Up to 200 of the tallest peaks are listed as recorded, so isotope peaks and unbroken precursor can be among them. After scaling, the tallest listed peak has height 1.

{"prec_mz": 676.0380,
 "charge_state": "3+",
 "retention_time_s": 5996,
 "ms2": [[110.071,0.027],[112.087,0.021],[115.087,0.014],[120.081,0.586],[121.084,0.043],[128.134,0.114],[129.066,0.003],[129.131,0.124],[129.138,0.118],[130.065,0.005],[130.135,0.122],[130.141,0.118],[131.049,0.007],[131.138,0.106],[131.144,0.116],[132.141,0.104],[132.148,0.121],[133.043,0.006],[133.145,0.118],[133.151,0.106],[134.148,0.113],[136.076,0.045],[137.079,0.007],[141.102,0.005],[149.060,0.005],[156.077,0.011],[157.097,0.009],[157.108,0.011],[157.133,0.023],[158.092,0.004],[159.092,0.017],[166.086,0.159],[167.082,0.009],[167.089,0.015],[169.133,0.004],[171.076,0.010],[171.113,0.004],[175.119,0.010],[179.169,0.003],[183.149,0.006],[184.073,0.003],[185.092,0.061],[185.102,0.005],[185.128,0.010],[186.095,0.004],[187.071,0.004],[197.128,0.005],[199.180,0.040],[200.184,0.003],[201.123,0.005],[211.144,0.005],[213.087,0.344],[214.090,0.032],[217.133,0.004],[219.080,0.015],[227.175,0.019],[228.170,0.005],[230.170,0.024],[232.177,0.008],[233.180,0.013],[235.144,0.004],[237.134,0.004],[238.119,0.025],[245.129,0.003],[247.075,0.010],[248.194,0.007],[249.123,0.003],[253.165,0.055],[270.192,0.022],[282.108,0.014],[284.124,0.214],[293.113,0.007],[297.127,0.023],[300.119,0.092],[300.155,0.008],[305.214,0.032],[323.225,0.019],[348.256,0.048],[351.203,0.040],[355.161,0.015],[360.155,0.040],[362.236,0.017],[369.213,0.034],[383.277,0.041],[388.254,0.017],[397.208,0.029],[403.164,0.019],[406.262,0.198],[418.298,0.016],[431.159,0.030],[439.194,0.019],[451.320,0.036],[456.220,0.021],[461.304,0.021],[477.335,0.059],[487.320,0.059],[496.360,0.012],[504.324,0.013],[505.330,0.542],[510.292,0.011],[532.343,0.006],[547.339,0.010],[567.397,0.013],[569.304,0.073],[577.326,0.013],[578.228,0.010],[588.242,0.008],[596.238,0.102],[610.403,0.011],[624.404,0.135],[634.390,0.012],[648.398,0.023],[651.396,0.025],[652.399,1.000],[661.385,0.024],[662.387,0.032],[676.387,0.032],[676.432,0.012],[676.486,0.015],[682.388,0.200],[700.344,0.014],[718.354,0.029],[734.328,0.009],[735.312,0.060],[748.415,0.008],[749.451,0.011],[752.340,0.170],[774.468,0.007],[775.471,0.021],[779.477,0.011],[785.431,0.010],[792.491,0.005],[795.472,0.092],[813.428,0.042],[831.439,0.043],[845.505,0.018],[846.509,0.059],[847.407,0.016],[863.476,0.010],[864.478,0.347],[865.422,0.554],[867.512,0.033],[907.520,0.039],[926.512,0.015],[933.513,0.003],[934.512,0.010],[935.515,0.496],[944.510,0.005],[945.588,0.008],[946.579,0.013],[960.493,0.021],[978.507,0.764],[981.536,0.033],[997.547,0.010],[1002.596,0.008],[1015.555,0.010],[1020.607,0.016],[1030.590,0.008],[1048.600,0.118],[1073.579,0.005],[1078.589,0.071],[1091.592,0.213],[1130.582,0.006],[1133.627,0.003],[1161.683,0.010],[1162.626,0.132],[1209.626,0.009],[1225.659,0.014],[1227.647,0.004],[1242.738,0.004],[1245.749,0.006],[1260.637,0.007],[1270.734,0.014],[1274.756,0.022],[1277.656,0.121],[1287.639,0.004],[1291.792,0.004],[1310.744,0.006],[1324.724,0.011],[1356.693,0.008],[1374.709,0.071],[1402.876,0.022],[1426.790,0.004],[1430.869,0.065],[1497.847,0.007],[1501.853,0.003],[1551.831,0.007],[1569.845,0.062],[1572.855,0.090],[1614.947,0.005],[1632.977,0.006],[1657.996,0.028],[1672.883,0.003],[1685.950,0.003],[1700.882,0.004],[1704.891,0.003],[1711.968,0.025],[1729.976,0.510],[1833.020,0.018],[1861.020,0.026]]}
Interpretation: (tmtpro)-TVFPDAIIIRPSDMF, probability 99%
PTMs: a TMTpro tag on the N-terminus; Monoisotopic mass: 2025.0930 Da; Bond coverage: 13 of 14; Precursor neutral mass: 2025.092 Da; Termini: one end was not made by the enzyme; Order not shown by the fragments: P11-S12
Assigned peaks: 112.087 immonium R-NH3; 120.081 immonium F; 121.084 immonium F M+1; 128.134 reporter; 129.131 reporter; 129.138 reporter; 130.135 reporter; 130.141 reporter; 131.138 reporter; 131.144 reporter; 132.141 reporter; 132.148 reporter; 133.145 reporter; 133.151 reporter; 134.148 reporter; 157.097 int PS-CO; 157.133 int AI-CO; 166.086 y(1); 167.082 int PS-H2O; 167.089 y(1) M+1; 185.092 int PS; 185.128 int AI; 186.095 int PS M+1; 187.071 int DA; 199.180 int II-CO; 200.184 int II-CO M+1; 213.087 int PD; 214.090 int PD M+1; 217.133 int FP-CO; 219.080 int DM-CO; 227.175 int II; 245.129 int FP; 247.075 int DM; 270.192 int IR; 282.108 int PSD-H2O; 284.124 int PDA; 297.127 y(2); 300.119 int PSD; 300.155 int DAI; 305.214 whole tag; 360.155 int FPD; 383.277 int IIR; 397.208 int PDAI; 406.262 b(1); 431.159 int PSDM; 456.220 int RPSD; 477.335 a(2); 487.320 b(2)-H2O; 496.360 int IIIR; 505.330 b(2); 510.292 int PDAII; 578.228 y(5)-H2O; 596.238 y(5); 624.404 a(3); 634.390 b(3)-H2O; 652.399 b(3); 734.328 y(6)-H2O; 735.312 y(6)-NH3; 749.451 b(4); 752.340 y(6); 847.407 y(7)-H2O; 864.478 b(5); 865.422 y(7); 907.520 a(6); 935.515 b(6); 960.493 y(8)-H2O; 978.507 y(8); 1020.607 a(7); 1030.590 b(7)-H2O; 1048.600 b(7); 1073.579 y(9)-H2O; 1091.592 y(9); 1161.683 b(8); 1162.626 y(10); 1260.637 y(11)-NH3; 1277.656 y(11); 1356.693 y(12)-H2O; 1374.709 y(12); 1402.876 a(10); 1430.869 b(10); 1614.947 b(12); 1711.968 b(13)-H2O; 1729.976 b(13); 1833.020 a(14); 1861.020 b(14)

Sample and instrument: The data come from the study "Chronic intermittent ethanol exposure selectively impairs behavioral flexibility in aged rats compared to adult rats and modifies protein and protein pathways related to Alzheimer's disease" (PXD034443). Species of origin: Rattus norvegicus. Sample conditions: material: hippocampus; time: aged (70 weeks old at start); tmt mix: ethanol gavage and water gavage rats; fraction: 10. Peptides were generated by digestion with trypsin. The peptides were measured on Q Exactive HF.